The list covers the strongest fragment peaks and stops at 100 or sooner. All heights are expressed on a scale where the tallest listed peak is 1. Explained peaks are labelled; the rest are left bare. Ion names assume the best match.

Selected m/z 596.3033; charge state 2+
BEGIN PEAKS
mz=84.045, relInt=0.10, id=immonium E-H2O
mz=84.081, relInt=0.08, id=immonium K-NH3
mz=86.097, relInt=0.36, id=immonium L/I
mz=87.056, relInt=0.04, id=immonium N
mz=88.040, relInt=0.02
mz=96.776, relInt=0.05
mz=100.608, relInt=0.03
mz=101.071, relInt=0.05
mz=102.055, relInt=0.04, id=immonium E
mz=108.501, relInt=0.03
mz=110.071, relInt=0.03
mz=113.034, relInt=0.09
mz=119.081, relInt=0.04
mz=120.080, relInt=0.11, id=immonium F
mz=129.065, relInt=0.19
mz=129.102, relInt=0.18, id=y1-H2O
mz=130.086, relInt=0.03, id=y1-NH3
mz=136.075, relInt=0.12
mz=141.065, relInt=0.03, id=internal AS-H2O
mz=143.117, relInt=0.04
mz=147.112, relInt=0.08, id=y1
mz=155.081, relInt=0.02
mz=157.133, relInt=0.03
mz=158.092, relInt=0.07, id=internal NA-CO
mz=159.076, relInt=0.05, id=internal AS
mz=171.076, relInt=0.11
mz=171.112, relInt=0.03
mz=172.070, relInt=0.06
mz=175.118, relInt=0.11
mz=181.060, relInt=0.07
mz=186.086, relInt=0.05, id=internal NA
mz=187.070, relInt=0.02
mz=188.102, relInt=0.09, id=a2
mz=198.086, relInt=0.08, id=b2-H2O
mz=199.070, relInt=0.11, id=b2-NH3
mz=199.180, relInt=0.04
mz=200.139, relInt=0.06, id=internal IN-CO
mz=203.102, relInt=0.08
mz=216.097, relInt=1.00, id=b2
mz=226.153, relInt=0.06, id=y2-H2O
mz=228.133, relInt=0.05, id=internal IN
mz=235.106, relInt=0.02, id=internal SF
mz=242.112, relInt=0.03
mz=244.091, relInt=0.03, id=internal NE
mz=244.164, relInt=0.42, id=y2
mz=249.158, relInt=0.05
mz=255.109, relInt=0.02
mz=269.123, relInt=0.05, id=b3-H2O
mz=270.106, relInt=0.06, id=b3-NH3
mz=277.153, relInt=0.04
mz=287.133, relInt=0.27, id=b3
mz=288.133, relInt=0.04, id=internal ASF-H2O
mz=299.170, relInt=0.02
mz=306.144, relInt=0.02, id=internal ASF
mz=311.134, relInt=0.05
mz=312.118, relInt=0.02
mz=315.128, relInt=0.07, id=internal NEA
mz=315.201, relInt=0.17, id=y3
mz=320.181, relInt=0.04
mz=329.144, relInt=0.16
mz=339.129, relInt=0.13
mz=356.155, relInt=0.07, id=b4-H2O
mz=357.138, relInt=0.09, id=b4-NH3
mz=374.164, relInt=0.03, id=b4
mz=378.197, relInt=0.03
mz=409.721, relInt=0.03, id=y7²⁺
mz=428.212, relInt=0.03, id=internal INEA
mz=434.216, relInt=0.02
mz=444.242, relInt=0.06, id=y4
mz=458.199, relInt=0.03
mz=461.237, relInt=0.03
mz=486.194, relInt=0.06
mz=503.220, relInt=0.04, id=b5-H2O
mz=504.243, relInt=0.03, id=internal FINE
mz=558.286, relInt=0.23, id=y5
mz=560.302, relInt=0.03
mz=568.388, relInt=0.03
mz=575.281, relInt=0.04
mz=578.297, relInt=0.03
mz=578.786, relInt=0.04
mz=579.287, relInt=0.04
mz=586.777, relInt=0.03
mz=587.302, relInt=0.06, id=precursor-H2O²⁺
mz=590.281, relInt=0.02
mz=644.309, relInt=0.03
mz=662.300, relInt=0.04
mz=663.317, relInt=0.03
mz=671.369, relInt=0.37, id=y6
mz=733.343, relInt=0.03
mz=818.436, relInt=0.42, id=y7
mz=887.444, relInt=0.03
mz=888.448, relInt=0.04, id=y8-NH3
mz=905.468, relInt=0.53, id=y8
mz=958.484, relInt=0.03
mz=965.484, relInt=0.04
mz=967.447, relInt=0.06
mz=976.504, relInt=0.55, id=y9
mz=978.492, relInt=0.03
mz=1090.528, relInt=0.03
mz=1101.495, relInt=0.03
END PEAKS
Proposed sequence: TNASFINEAPK (very high)
Modified residues: none; Elemental formula: C52H82N14O18; Theoretical neutral mass: 1190.5932 Da; Precursor mass error: -0.9 ppm; Intensity explained: 71%; Bond coverage: 9 of 10; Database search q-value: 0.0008; Observed mass: 1190.592 Da; Order not shown by the fragments: T1-N2

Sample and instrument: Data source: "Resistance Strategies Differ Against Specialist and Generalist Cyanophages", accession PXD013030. Sample details: organism: Synechococcus; treatment: cyanophage infection. Proteolytic enzyme: trypsin. Instrument used: Q Exactive. Fragmentation used: HCD.